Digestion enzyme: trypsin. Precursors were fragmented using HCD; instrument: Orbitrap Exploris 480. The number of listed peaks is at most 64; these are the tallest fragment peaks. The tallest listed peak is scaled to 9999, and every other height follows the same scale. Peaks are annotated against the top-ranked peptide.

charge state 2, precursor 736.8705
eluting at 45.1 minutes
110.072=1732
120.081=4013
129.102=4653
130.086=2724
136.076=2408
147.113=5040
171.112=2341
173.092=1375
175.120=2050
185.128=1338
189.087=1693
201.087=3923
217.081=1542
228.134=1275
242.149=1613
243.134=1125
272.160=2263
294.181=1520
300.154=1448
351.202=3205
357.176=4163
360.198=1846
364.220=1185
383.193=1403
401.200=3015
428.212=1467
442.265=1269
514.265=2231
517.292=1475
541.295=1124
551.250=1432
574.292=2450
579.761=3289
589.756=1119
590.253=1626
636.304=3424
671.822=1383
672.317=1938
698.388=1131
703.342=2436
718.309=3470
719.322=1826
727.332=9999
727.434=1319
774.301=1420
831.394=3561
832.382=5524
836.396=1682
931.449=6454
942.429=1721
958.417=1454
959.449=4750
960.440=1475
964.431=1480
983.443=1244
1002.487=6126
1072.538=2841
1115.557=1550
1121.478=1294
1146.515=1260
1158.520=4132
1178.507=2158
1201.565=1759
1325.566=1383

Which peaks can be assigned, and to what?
{"y1": 175.120, "y3": 360.198, "y5": 590.253, "y6": 718.309, "y7": 831.394, "y8": 959.449, "y9": 1072.538, "y10": 1201.565, "b3": 272.160, "b4": 401.200, "y8-NH3": 942.429, "b4-H2O": 383.193}

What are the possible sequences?
TGIEIQIQDDQGR
Confidence: firm, 99%
Other candidates: none
Likely also present: LGADLAVEEGAEAAR, 2+, precursor 736.37. Ions: b2 171.112, b3 242.149, b4 357.176, b6 541.295, y6 574.292, y8 832.382, y9 931.449, y10 1002.487